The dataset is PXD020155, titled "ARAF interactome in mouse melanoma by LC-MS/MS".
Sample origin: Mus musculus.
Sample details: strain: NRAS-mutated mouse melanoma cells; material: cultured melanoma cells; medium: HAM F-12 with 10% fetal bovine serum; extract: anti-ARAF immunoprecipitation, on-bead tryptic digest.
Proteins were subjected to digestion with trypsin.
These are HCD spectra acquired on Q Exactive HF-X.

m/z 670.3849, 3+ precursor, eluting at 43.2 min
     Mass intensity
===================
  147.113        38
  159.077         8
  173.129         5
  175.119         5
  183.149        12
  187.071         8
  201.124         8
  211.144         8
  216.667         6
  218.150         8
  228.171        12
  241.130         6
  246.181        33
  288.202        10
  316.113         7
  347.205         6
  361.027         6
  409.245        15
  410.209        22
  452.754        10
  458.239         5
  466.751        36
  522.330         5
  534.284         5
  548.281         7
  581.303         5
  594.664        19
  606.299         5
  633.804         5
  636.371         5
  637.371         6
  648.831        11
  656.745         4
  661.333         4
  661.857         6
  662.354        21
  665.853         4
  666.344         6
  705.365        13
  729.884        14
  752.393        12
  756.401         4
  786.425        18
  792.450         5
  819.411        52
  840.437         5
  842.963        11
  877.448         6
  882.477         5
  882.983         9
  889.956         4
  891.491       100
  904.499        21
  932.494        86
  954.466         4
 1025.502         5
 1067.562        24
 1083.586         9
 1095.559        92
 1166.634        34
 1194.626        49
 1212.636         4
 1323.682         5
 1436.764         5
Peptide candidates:
1. VKPLLQVTRQEEELQAK [90%]
Modified residues: none
Molecular formula: C88H153N25O28
Calculated monoisotopic mass: 2008.1317 Da
Backbone bonds with an ion: 7 of 16
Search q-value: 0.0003
Order not shown by the fragments: V1-K2, V7-Q15
Fragment matches:
y15++	891.491
y1	147.113
y15+++	594.664
y13++	786.425
y12++	729.884
b2	228.171
y14++	842.963
y15-NH3++	882.983
b2-NH3	211.144
y2	218.150
y2-NH3	201.124
y11++	665.853